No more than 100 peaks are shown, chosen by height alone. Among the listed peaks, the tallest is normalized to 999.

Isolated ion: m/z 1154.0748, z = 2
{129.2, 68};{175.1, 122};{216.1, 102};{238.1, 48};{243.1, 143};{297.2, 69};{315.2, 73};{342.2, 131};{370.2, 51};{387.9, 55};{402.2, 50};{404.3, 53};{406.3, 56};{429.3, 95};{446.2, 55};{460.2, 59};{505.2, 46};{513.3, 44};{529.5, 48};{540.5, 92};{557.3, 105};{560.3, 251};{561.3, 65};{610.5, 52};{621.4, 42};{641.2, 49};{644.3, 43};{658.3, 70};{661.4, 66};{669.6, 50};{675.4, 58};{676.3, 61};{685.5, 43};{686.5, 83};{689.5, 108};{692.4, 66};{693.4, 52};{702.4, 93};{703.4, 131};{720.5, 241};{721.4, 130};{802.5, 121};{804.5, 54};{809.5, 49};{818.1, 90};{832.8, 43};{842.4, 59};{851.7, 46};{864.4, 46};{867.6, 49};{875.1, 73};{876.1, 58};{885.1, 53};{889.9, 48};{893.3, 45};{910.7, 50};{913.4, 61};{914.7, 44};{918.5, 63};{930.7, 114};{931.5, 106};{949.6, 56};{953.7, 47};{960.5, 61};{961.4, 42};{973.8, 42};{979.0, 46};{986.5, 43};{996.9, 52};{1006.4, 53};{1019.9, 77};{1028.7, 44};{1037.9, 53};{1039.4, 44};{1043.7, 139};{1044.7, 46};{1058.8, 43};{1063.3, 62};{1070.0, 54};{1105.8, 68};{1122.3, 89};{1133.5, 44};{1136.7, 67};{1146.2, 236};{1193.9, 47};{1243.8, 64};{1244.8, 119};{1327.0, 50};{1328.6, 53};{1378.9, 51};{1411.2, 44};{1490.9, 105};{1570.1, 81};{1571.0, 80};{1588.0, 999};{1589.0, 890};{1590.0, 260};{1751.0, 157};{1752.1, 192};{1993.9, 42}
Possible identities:
1) SKVNQYPSC[+57.0215]SLLQLEGVNDR (99%)
Theoretical neutral mass: 2306.1325 Da; Protein: Ribosomal protein RPL35A (RPL35A, A0A125YPQ7); Taxon: Toxoplasma gondii; Precursor neutral mass: 2306.135 Da
Peak assignments:
175.1 y1
404.3 y3
560.3 y5
689.5 y6
802.5 y7
930.7 y8
1043.7 y9
1243.8 y11
1490.9 y13
1588.0 y14
1751.0 y15
216.1 b2
315.2 b3
429.3 b4
557.3 b5
720.5 b6
297.2 b3-H2O
540.5 b5-NH3
703.4 b6-NH3
1133.5 b10-H2O
529.5 a5
692.4 a6
702.4 b6-H2O or y12²⁺
561.3 y5 iso1
721.4 b6 iso1
1044.7 y9 iso1
1589.0 y14 iso1
1752.1 y15 iso1

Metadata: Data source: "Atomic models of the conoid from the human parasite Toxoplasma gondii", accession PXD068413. The sample is from Toxoplasma gondii. Protease: trypsin. The peptides were measured on Orbitrap Eclipse. Fragment masses are of low resolution, good to about 0.5 m/z.